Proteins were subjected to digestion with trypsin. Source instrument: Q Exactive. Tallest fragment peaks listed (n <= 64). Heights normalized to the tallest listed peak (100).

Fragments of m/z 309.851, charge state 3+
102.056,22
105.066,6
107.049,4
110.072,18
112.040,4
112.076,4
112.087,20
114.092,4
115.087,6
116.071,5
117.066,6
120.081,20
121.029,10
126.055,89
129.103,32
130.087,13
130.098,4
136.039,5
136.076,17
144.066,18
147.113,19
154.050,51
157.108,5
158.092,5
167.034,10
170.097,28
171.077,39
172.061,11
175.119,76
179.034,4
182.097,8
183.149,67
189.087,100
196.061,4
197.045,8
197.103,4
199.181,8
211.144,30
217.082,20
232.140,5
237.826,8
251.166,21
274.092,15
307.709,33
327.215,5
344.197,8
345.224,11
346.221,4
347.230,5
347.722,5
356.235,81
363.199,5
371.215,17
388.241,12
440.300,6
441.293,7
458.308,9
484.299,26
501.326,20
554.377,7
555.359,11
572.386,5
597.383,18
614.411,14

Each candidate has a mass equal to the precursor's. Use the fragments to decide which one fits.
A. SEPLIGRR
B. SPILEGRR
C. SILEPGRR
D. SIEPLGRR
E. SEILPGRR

It is A, SEPLIGRR. b and y ions matched to peaks: 8 for A, 2 for B, 2 for C, 4 for D and 4 for E.

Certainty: 0.99
Peaks accounted for:
175.119 y1 +R
388.241 y3 +GR
501.326 y4 +I
251.166 y4²⁺
614.411 y5 +L
307.709 y5²⁺
356.235 y6²⁺ +P
237.826 y6³⁺
217.082 b2 +SE
157.108 y1-H2O
158.092 y1-NH3
371.215 y3-NH3
484.299 y4-NH3
597.383 y5-NH3
347.722 y6-NH3²⁺
189.087 a2
327.215 int(IGR)
440.300 int(LIGR)
102.056 E immonium
112.087 R-NH3 immonium